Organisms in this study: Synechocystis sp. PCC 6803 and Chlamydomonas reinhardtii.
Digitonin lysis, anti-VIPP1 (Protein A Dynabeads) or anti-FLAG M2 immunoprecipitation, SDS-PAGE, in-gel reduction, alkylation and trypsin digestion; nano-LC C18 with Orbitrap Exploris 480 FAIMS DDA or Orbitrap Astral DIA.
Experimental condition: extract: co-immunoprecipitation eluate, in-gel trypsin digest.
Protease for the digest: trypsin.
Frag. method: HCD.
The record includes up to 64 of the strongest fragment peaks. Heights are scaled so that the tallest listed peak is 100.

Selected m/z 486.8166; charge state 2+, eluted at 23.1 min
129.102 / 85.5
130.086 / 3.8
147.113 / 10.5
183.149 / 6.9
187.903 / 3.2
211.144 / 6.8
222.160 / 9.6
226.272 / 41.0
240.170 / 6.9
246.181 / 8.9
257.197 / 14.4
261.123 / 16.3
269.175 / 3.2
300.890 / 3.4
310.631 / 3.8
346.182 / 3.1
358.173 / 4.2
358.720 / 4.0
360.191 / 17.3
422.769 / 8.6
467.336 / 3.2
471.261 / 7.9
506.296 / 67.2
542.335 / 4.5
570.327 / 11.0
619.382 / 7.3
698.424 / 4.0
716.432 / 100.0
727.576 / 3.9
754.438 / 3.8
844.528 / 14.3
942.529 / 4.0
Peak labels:
m/z 716.432: y6
m/z 129.102: y1-H2O
m/z 506.296: y4
m/z 360.191: internal-PYV
m/z 261.123: internal-PY
m/z 257.197: b2
m/z 844.528: y7
m/z 570.327: internal-PLPYV
m/z 147.113: y1
m/z 246.181: y2
m/z 422.769: y7(2+)
m/z 471.261: internal-PLPY
m/z 619.382: y5
m/z 183.149: internal-PL-CO
m/z 240.170: b2-NH3
m/z 211.144: internal-PL
m/z 358.720: y6(2+)
m/z 130.086: y1-NH3
m/z 467.336: b4
What it could be:
* KKPLPYVK 99%
Molecular formula: C48H81N11O10
Backbone bonds with an ion: 6 of 7
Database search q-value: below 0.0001
Observed mass: 971.619 Da